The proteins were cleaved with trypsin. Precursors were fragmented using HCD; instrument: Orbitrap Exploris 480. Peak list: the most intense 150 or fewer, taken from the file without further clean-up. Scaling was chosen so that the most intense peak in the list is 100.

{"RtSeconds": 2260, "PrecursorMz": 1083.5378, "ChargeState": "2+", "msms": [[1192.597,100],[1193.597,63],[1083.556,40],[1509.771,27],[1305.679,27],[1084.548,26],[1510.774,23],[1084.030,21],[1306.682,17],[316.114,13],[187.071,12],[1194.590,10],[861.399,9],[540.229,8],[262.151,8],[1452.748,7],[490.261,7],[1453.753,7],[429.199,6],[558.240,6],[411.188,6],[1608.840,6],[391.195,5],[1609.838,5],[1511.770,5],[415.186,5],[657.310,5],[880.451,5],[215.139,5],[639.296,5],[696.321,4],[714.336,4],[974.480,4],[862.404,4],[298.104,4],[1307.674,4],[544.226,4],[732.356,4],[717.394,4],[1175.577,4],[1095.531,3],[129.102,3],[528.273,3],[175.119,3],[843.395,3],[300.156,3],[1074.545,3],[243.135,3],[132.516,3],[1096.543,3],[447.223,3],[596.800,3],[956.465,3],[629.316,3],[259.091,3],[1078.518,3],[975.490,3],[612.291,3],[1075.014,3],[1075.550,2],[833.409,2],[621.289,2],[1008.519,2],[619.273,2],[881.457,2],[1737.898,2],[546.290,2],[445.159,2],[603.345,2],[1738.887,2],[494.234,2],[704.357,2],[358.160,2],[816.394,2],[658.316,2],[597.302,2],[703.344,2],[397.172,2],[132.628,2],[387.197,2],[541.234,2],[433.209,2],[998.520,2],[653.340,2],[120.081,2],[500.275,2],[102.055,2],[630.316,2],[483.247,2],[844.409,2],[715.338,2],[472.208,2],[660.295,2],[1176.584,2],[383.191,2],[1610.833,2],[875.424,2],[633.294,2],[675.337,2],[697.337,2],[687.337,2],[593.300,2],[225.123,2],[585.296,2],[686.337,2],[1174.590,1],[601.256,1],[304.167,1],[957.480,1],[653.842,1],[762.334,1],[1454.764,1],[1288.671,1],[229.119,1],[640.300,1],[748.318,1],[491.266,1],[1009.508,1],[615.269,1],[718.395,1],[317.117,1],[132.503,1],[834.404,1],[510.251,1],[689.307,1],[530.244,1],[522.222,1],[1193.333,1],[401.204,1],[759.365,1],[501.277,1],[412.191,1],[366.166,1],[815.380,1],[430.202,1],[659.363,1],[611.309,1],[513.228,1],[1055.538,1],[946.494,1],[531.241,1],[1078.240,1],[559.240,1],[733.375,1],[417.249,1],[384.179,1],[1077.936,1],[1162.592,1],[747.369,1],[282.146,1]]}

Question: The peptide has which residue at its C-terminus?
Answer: Arginine, R.

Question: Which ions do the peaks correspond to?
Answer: 102.06 -> a1; 120.08 -> immonium F; 175.12 -> y1; 187.07 -> int. GE; 215.14 -> a2; 225.12 -> b2-H2O; 229.12 -> int. EV; 243.14 -> b2; 259.09 -> int. EE; 262.15 -> y2; 282.15 -> b3-H2O; 298.10 -> int. GEE-H2O; 300.16 -> b3; 304.17 -> int. VGF; 316.11 -> int. GEE; 317.12 -> int. GEE 13C; 358.16 -> int. EEV; 391.20 -> y3; 401.20 -> a4; 411.19 -> b4-H2O; 412.19 -> b4-H2O 13C; 415.19 -> int. GEEV; 417.25 -> int. VGFL; 429.20 -> b4; 430.20 -> b4 13C; 433.21 -> int. EVGF; 490.26 -> y4; 491.27 -> y4 13C; 530.24 -> a5; 540.23 -> b5-H2O; 541.23 -> b5-H2O 13C; 558.24 -> b5; 559.24 -> b5 13C; 596.80 -> y10 2+; 597.30 -> y10 2+ 13C; 603.35 -> y5; 629.32 -> a6; 630.32 -> a6 13C; 639.30 -> b6-H2O; 640.30 -> b6-H2O 13C; 653.34 -> y11 2+; 653.84 -> y11 2+ 13C; 657.31 -> b6; 658.32 -> b6 13C; 686.34 -> a7; 696.32 -> b7-H2O; 703.34 -> int. PSQYNI; 714.34 -> b7; 715.34 -> b7 13C; 717.39 -> y6; 718.40 -> y6 13C; 833.41 -> a8; 843.40 -> b8-H2O; 861.40 -> b8; 862.40 -> b8 13C; 880.45 -> y7; 881.46 -> y7 13C; 946.49 -> a9; 956.47 -> b9-H2O; 974.48 -> b9; 975.49 -> b9 13C; 1008.52 -> y8; 1074.55 -> p-H2O 2+; 1075.01 -> p-NH3 2+; 1078.52 -> y9-NH3; 1095.53 -> y9; 1096.54 -> y9 13C; 1174.59 -> y10-H2O; 1175.58 -> y10-NH3; 1176.58 -> y10-NH3 13C; 1192.60 -> y10; 1193.60 -> y10 13C; 1194.59 -> y10 13C2; 1288.67 -> y11-NH3; 1305.68 -> y11; 1306.68 -> y11 13C; 1452.75 -> y12; 1453.75 -> y12 13C; 1454.76 -> y12 13C2; 1509.77 -> y13; 1510.77 -> y13 13C; 1511.77 -> y13 13C2; 1608.84 -> y14; 1609.84 -> y14 13C; 1610.83 -> y14 13C2; 1737.90 -> y15; 1738.89 -> y15 13C

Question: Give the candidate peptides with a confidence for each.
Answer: EIGEEVGFLPSQYNIVESR
Confidence: 0.99

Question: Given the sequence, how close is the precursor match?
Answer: The theoretical m/z is 1083.5393, which gives an error of -1.4 ppm.

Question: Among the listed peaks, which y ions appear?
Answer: y1, y2, y3, y4, y5, y6, y7, y8, y9, y10, y11, y12, y13, y14 and y15.

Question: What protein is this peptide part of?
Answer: NUDIX hydrolase (Amuc_2021, B2UP60), residues 52 to 70.